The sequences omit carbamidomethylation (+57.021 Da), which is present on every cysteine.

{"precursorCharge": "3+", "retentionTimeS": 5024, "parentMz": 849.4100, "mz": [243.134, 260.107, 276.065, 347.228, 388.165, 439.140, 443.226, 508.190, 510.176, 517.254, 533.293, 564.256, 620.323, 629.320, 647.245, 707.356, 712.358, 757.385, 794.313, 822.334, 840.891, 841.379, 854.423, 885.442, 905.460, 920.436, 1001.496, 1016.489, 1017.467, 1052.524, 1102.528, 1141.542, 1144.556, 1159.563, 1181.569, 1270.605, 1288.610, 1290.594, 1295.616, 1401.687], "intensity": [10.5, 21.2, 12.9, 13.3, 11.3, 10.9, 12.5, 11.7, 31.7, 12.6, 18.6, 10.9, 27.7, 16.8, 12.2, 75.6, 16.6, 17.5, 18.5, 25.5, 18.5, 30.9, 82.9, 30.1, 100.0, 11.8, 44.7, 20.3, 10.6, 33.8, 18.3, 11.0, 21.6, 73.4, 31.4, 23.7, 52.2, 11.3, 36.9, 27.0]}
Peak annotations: 243.134 IE internal; 260.107 QM internal; 347.228 y3; 388.165 QQM internal; 443.226 b8++; 533.293 y5; 564.256 b10-NH3++; 620.323 y6; 629.320 b6; 707.356 y7; 757.385 b7; 854.423 y8; 885.442 b8; 1001.496 y9; 1016.489 b9; 1102.528 y10; 1141.542 y11-H2O; 1144.556 b10; 1159.563 y11; 1270.605 y12-H2O; 1288.610 y12; 1401.687 y13
Match: VKENSAQQMQIEGTFFSSGETVK with an M+1 precursor
How sure: 0.85
Alternative assignments: nothing close
Formula: C109H173N29O39S
Calculated mass: 2544.2166 Da
Bond coverage: 14 of 22
Protein's organism: Nematostella vectensis

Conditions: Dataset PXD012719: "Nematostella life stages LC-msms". The biological material was derived from Nematostella vectensis. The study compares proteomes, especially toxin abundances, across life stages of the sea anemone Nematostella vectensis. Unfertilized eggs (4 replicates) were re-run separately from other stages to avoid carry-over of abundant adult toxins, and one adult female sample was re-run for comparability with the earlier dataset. The proteins had been digested by trypsin. Which instrument and fragmentation? Q Exactive and HCD.